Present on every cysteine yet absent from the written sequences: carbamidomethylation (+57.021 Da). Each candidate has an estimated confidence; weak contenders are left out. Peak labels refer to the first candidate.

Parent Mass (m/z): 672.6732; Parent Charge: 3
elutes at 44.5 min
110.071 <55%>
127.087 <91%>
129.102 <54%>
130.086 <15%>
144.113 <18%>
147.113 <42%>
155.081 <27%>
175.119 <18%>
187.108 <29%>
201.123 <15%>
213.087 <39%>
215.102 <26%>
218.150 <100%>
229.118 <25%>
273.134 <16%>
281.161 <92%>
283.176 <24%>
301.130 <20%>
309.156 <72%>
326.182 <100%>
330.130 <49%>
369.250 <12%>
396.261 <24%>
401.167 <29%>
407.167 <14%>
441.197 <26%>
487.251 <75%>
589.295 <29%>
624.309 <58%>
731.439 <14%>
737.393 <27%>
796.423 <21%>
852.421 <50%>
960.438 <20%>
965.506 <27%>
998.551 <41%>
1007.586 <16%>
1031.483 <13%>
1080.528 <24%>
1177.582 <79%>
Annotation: 147.113: y1 | 218.150: y2 | 487.251: y5 | 624.309: y6 | 737.393: y7 | 852.421: y8 | 965.506: y9 | 1080.528: y10 | 1177.582: y11 | 589.295: y11 2+ | 326.182: b3 | 129.102: y1-H2O | 130.086: y1-NH3 | 201.123: y2-NH3 | 309.156: b3-NH3 | 155.081: b3-NH3 2+ | 187.108: int DV-CO | 213.087: int PD | 215.102: int DV | 229.118: int ID | 330.130: int DVD | 401.167: int DVDA | 407.167: int HGPD | 441.197: int PDID | 110.071: H immonium
Sequences that fit: {"(carb)-GPKIDVDAPDIDIHGPDAK": "99%"}
Calculated mass: 2014.9960 Da
Error: +0.9 ppm
Cleavages seen: 10 of 18
Species: Homo sapiens
Precursor neutral mass: 2014.998 Da
Residues whose order the peaks leave open: G1-K3, I4-A8, G15-D17

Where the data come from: Derived from Homo sapiens. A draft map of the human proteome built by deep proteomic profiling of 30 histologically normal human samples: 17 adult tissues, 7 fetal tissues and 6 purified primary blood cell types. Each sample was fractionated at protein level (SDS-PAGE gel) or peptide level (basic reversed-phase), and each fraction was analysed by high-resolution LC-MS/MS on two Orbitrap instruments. Sample details: clinical group: histologically normal; time: adult; material: CD4+ T cells; extract: SDS-PAGE gel protein fractionation; method: gel fractionation, LTQ Orbitrap Velos; fraction: 41. Digestion enzyme: trypsin. The method of fragmentation was HCD.